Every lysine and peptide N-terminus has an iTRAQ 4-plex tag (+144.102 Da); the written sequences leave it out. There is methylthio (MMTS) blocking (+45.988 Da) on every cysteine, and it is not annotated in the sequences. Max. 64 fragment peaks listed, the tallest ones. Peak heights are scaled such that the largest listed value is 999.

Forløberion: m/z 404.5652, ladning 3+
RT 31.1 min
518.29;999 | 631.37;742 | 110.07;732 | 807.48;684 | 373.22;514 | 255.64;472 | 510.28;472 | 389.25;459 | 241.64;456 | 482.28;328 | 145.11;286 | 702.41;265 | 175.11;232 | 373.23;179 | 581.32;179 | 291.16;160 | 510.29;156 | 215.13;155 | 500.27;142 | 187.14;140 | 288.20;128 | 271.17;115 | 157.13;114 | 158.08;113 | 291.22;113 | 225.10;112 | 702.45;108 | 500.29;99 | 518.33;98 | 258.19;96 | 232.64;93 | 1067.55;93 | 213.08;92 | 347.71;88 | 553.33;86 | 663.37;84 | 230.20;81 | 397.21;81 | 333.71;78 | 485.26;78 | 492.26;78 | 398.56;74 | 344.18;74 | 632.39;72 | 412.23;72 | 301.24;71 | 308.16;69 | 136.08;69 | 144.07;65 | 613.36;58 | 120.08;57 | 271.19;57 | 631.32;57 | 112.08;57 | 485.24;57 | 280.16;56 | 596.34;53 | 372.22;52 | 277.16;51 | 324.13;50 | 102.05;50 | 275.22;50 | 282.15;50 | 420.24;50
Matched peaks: 288.20 (y2 +IR), 389.25 (y3 +T), 518.29 (y4 +E), 631.37 (y5 +L), 702.41 (y6 +A), 420.24 (y7++ +H), 258.19 (b1 +I), 373.22 (b2 +D), 510.28 (b3 +H), 255.64 (b3++), 581.32 (b4 +A), 291.16 (b4++), 347.71 (b5++ +L), 412.23 (b6++ +E), 372.22 (y3-NH3), 500.27 (y4-H2O), 613.36 (y5-H2O), 492.26 (b3-H2O), 282.15 (b4-H2O++), 230.20 (a1), 482.28 (a3), 398.56 (parent-H2O+++), 344.18 (int. LET)
Suggested sequence: IDHALETIR (confidence 99%)
Monoisotopic mass: 1210.6792 Da; Mass error: -4.4 ppm; Matched intensity: 51%; Bond coverage: 7 of 8; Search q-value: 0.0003; Observed mass: 1210.674 Da; Residues the ladder does not order: I8-R9

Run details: The sample under study is from Arabidopsis thaliana. Proteolysis was carried out with trypsin. Recorded on TripleTOF 5600.